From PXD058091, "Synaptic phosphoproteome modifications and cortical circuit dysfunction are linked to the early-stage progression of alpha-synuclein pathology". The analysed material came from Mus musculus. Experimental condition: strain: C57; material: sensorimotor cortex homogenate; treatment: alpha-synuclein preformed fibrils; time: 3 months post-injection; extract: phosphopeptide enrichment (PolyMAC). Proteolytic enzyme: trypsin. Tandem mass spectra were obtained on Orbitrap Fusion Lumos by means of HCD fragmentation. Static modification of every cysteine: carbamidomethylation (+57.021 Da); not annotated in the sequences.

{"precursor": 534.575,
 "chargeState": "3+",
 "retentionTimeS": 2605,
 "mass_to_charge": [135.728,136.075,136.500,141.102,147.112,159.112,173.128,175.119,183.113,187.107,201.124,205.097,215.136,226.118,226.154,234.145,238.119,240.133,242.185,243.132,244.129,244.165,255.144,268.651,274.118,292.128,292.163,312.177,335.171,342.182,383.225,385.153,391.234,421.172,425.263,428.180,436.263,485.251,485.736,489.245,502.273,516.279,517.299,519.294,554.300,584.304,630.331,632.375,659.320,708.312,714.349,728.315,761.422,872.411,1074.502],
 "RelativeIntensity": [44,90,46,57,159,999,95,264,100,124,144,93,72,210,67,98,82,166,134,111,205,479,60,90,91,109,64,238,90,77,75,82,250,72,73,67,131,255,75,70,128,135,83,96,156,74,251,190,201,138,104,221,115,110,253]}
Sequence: SVDKS(+79.97)DEELQFPK [99%]
PTMs: phosphorylation on S5
Formula: C66H105N16O28P
Calculated monoisotopic mass: 1600.7022 Da
Share of listed intensity explained: 46%
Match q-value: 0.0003
Organism: Mus musculus
Order not shown by the fragments: S1-V2, D3-E7
Fragment matches: 147.112 (y1), 244.165 (y2), 391.234 (y3), 519.294 (y4), 632.375 (y5), 761.422 (y6), 708.312 (y11(2+)), 187.107 (b2), 728.315 (b12(2+)), 226.154 (y2-18), 502.273 (y4-17), 1074.502 (y9-98), 659.320 (y11-98(2+)), 159.112 (a2), 243.132 (EL internal), 244.129 (DK internal)